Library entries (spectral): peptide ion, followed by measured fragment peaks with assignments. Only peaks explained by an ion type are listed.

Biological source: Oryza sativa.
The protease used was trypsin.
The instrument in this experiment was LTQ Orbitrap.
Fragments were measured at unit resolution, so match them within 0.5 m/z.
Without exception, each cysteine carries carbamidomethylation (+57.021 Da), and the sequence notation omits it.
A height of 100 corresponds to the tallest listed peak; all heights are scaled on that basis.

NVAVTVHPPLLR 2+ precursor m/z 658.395
214.14   6 = b2
285.26   14 = b3
467.10   18 = y8(2+)
485.37   3 = b5
498.41   5 = y4
516.51   10 = y9(2+)
543.08   23 = y10-18(2+)
551.85   25 = y10(2+)
566.27   20 = b6-18
567.25   3 = b6-18 M+1
595.46   100 = y5
596.42   14 = y5 M+1
703.35   5 = b7-18
704.39   7 = b7-17
721.42   45 = b7
722.50   5 = b7 M+1
732.47   73 = y6
733.56   15 = y6 M+1
831.58   16 = y7
832.61   2 = y7 M+1
932.62   34 = y8
933.66   7 = y8 M+1
1031.74   10 = y9
1032.74   2 = y9 M+1
1102.69   7 = y10
1103.81   3 = y10 M+1
1141.58   3 = b11
Posterior probability: 0.99

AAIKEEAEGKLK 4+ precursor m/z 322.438
115.14   2 = a2
143.07   4 = b2
147.06   7 = y1
223.27   6 = y4(2+)
260.33   1 = y2
382.47   100 = y10(3+)
384.40   2 = b4
406.12   33 = y11(3+)
452.52   2 = y8(2+)
496.35   30 = b5-17
497.35   8 = b5-17 M+1
514.44   3 = b10(2+)
516.63   4 = y9(2+)
Posterior probability: 0.99

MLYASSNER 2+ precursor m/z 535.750
217.20   21 = a2
408.19   12 = b3
413.76   10 = y7(2+)
418.24   5 = y3
505.22   17 = y4
526.63   27 = p-18(2+)
592.38   37 = y5
663.35   40 = y6
826.37   100 = y7
939.46   4 = y8
Posterior probability: 0.99

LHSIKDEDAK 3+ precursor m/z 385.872
218.23   34 = y2
251.19   20 = b2
289.27   3 = y5(2+)
353.41   2 = y6(2+)
433.46   5 = b4-18
434.42   1 = b4-18 M+1
453.46   24 = y8(2+)
460.92   36 = b8-18(2+)
469.94   100 = b8(2+)
522.01   13 = y9(2+)
577.45   4 = y5
705.52   2 = y6
Posterior probability: 0.99